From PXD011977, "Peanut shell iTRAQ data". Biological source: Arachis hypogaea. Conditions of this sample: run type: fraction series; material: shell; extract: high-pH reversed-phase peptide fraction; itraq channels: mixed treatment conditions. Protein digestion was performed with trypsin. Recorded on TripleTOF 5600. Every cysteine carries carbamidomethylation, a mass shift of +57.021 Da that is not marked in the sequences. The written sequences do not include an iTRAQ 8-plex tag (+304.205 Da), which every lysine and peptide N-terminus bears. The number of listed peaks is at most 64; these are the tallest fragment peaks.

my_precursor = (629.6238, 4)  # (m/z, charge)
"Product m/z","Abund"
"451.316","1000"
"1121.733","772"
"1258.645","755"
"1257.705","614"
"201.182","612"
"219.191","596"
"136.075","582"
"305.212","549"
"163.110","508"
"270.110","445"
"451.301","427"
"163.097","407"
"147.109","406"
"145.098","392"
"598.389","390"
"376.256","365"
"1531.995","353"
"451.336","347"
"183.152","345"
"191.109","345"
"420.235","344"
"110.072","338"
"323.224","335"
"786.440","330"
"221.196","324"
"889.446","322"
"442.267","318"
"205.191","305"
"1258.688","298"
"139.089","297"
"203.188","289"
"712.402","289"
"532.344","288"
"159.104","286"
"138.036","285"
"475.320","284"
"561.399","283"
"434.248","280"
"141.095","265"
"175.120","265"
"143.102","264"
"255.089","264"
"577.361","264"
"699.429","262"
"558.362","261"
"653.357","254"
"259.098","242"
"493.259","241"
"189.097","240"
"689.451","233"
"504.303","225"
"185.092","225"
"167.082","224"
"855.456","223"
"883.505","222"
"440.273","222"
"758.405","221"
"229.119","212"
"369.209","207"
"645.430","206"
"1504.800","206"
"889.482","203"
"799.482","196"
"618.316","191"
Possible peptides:
1. AVTLKPIEATPSTFK (prob. 99%)
Calculated monoisotopic mass: 2514.5189 Da
Precursor mass error: -21.0 ppm
Intensity explained: 23%
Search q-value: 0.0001
Neutral mass: 2514.466 Da
Residues whose order the peaks leave open: T3-L4, P6-A9, P11-S12
Ions assigned: 305.212 (cleaved tag); 376.256 (b1); 442.267 (y5(2+)); 451.316 (y1); 475.320 (b2); 558.362 (b3-H2O); 598.389 (y2); 689.451 (b4); 699.429 (y3); 883.505 (y5); 1121.733 (b5); 1531.995 (b9)